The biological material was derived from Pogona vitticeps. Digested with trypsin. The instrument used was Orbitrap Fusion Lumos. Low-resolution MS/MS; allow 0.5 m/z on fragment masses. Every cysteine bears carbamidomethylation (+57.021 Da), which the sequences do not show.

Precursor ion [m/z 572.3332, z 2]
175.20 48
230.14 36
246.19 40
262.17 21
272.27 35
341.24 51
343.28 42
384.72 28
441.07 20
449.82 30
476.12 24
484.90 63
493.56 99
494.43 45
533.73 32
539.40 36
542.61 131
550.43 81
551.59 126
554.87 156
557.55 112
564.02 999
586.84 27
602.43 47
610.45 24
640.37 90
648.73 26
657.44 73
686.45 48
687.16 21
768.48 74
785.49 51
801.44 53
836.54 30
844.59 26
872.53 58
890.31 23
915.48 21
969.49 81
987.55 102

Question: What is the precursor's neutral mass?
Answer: 1142.652 Da, from (m/z − 1.00728) × 2.

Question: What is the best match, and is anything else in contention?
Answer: SASLKTGRAPR (confidence 0.99)

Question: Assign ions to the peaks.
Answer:
- 175.20: y1
- 272.27: y2
- 343.28: y3
- 657.44: y6
- 785.49: y7
- 449.82: y8 2+
- 493.56: y9 2+
- 246.19: b3
- 801.44: b8
- 872.53: b9
- 969.49: b10
- 539.40: y5-NH3
- 640.37: y6-NH3
- 768.48: y7-NH3
- 341.24: b4-H2O
- 844.59: a9